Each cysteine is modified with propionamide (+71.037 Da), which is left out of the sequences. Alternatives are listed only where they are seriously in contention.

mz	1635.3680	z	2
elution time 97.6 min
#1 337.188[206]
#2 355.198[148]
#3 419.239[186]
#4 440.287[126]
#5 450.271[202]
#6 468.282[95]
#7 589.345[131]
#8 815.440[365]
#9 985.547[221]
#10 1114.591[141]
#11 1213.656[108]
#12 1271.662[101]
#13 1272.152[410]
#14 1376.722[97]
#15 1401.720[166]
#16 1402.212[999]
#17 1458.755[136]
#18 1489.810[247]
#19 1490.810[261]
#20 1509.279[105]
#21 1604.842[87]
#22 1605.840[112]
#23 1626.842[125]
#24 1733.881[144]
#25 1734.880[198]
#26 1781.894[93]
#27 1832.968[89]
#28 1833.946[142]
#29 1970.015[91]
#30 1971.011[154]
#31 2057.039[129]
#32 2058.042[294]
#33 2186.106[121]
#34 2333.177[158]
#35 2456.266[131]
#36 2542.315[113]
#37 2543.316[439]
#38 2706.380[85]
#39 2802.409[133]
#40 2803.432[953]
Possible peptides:
  GPVTIPYPLFQSHVEDLYVEGLPEGIPFR (prob. 0.90)
Formula: C155H229N35O43
Precursor mass error: +12.4 ppm
Matched intensity: 54%
Backbone bonds with an ion: 16 of 28
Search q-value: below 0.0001
Protein match: General transcription factor II-I (GTF2I, P78347)
Protein's organism: Homo sapiens
Neutral mass: 3268.721 Da
Order taken from the database: G1-T4, P6-Y7, P8-Q11, G21-L22, P23-E24, G25-I26, P27-R29
Peak identities:
ion	m/z
b4-H2O	337.188
b4	355.198
y3	419.239
a5	440.287
b5-H2O	450.271
b5	468.282
y5	589.345
y7	815.440
y9	985.547
y10	1114.591
b11	1213.656
y22++	1271.662
y12	1376.722
y24++	1401.720
y13	1489.810
y13 M+1	1490.810
y14	1604.842
y14 M+1	1605.840
p-NH3++	1626.842
y15	1733.881
y15 M+1	1734.880
y16	1832.968
y17	1970.015
y17 M+1	1971.011
b18	2057.039
b18 M+1	2058.042
y22	2542.315
y24	2802.409

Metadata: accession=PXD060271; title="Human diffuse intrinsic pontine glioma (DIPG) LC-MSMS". The biological material was derived from Homo sapiens. The proteins had been digested by trypsin. The spectra come from Q Exactive HF, and fragmentation was by HCD.